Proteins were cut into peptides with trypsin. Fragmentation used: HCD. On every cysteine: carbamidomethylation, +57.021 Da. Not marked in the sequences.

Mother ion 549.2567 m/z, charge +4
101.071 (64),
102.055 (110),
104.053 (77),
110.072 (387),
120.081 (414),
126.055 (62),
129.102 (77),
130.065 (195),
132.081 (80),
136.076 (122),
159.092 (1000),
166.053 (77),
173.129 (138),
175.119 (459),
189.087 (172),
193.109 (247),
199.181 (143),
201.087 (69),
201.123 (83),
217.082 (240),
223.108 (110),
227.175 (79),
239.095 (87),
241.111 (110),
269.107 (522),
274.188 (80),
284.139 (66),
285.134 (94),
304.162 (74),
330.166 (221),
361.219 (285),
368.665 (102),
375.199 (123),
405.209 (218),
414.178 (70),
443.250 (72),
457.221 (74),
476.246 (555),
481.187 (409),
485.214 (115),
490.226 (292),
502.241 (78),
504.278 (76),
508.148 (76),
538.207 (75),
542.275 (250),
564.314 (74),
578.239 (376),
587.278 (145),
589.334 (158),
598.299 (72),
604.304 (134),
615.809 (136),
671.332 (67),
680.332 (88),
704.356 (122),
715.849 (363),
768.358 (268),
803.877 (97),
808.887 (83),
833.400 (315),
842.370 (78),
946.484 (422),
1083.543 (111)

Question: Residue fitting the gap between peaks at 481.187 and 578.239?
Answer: Gap of 97.052 observed, consistent with residue mass 97.053 for proline (P).

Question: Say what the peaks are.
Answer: 102.055 imm. E, 104.053 imm. M, 110.072 imm. H, 120.081 imm. F, 159.092 imm. W, 175.119 y1, 201.087 internal AE, 241.111 a2, 269.107 b2, 284.139 internal PW, 285.134 internal FH, 304.162 y2, 405.209 y3, 414.178 internal EFH, 476.246 y4, 481.187 b4, 485.214 internal AEFH, 542.275 y9++, 578.239 b5, 589.334 y5, 615.809 y10++, 671.332 y11-H2O++, 680.332 y11++, 704.356 y6, 715.849 y12++, 808.887 y13++, 833.400 y7, 946.484 y8, 1083.543 y9

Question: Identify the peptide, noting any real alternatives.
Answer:
1) HMPDPWAEFHLEDIATER (high, 99%)

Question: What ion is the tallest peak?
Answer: The ion imm. W gives the peak at m/z 159.092; it corresponds to the immonium ion of tryptophan.

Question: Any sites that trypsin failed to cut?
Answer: No, none.